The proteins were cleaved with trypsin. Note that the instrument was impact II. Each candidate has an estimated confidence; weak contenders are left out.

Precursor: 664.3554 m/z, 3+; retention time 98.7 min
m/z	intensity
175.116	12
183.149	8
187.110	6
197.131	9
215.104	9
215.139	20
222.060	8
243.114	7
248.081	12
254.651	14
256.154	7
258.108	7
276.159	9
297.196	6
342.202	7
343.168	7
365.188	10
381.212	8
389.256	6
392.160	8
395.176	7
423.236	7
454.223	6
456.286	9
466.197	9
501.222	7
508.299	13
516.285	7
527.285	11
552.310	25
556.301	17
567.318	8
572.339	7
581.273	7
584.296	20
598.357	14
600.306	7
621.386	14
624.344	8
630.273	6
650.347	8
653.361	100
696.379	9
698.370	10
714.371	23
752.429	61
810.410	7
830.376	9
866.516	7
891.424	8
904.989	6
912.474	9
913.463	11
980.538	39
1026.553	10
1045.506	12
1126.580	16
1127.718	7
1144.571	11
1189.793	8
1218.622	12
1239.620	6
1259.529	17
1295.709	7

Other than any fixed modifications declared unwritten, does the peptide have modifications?
No modifications to list.

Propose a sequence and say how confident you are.
1) VQENLLASGVDLVTYITR (highly likely)

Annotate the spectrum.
[(175.116, "y1"), (389.256, "y3"), (552.310, "y4"), (584.296, "b5"), (653.361, "y5"), (752.429, "y6"), (912.474, "b9"), (980.538, "y8"), (1126.580, "b11")]

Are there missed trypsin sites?
None present.